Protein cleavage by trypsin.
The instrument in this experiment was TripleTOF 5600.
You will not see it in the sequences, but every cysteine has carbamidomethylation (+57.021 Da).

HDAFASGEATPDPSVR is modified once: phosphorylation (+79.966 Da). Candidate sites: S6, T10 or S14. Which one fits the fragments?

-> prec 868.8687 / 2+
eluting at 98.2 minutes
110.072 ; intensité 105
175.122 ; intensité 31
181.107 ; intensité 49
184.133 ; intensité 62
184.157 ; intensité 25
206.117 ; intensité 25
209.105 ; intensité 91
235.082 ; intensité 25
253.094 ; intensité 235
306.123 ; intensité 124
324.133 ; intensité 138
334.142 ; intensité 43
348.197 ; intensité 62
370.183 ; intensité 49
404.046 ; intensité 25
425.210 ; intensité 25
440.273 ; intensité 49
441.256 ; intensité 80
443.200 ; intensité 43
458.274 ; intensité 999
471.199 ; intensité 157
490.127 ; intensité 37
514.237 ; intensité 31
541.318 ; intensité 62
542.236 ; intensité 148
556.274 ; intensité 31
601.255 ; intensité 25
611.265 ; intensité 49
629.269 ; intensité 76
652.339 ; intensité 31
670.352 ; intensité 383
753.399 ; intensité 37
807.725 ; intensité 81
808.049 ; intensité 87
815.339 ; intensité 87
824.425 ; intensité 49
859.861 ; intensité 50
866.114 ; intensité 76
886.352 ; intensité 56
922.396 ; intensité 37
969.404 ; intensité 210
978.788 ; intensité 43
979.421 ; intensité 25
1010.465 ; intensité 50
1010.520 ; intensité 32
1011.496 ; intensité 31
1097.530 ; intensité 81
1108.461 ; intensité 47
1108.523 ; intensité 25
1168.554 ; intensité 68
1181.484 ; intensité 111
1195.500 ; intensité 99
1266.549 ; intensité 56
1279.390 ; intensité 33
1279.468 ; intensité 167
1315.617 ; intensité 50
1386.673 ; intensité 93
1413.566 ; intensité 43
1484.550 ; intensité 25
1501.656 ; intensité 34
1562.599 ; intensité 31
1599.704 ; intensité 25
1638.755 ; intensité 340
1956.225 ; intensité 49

The location is T10: HDAFASGEAT[Phospho]PDPSVR. With the modification on T10 there is a fit to b6 at 629.269, b8 at 815.339 and b9 at 886.352; with it on S6 there is not. y4 at 458.274, y6 at 670.352 and b12 at 1279.468 will fit T10 but will not fit S14.

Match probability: 99%
Fragment matches: 175.122: y1 | 458.274: y4 | 670.352: y6 | 922.396: y8 | 1108.461: y10 | 1195.500: y11 | 1266.549: y12 | 253.094: b2 | 324.133: b3 | 471.199: b4 | 542.236: b5 | 629.269: b6 | 815.339: b8 | 886.352: b9 | 1279.468: b12 | 1562.599: b15 | 556.274: y5-NH3 | 652.339: y6-H2O | 753.399: y7-H3PO4 | 824.425: y8-H3PO4 | 1097.530: y11-H3PO4 | 1168.554: y12-H3PO4 | 1315.617: y13-H3PO4 | 1386.673: y14-H3PO4 | 235.082: b2-H2O | 306.123: b3-H2O | 611.265: b6-H2O | 969.404: b10-H3PO4 | 1181.484: b12-H3PO4 | 859.861: prec-H2O²⁺ | 334.142: int(DAF) | 110.072: immonium H